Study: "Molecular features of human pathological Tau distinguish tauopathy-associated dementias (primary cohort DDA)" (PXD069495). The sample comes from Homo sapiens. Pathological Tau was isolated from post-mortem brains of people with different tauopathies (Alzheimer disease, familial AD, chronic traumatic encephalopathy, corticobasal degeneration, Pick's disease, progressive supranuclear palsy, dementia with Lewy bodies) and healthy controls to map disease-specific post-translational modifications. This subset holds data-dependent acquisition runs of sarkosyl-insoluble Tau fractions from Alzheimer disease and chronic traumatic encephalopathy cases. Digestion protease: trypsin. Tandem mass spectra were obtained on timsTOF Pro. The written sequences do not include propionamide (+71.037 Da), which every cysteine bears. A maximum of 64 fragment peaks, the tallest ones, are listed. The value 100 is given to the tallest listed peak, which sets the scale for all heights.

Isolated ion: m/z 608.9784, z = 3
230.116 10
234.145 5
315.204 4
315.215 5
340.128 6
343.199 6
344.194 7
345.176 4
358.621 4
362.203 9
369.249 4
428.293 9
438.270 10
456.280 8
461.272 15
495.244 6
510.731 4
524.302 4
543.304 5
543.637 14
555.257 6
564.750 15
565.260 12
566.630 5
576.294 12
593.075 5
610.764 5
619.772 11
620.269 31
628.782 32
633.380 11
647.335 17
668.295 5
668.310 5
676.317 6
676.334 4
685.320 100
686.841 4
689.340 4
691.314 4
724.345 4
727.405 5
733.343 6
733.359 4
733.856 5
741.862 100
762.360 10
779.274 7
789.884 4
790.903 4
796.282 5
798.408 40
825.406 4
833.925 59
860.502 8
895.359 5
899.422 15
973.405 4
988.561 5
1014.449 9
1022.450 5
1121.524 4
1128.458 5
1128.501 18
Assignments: 234.145 y2, 362.203 y3, 461.272 y4, 576.294 y5, 647.335 y6, 762.360 y7, 899.422 y8, 1014.449 y9, 1128.501 y10, 564.750 y10++, 628.782 y11++, 685.320 y12++, 741.862 y13++, 798.408 y14++, 833.925 y15++, 230.116 b3, 343.199 b4, 456.280 b5, 344.194 y3-H2O, 345.176 y3-NH3, 619.772 y11-H2O++, 620.269 y11-NH3++, 676.317 y12-H2O++, 733.343 y13-NH3++, 789.884 y14-NH3++, 825.406 y15-NH3++, 438.270 b5-H2O, 315.204 a4, 369.249 AALL internal
Assignment: SAALLLQNDHN[+0.9840]ADVQSK
Certainty: firm
Elemental formula: C76H125N23O29; Precursor mass error: +6.6 ppm; Share of listed intensity explained: 74%; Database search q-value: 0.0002; Measured neutral mass: 1823.913 Da; Order not fixed by the main ion series: S1-A2, S16-K17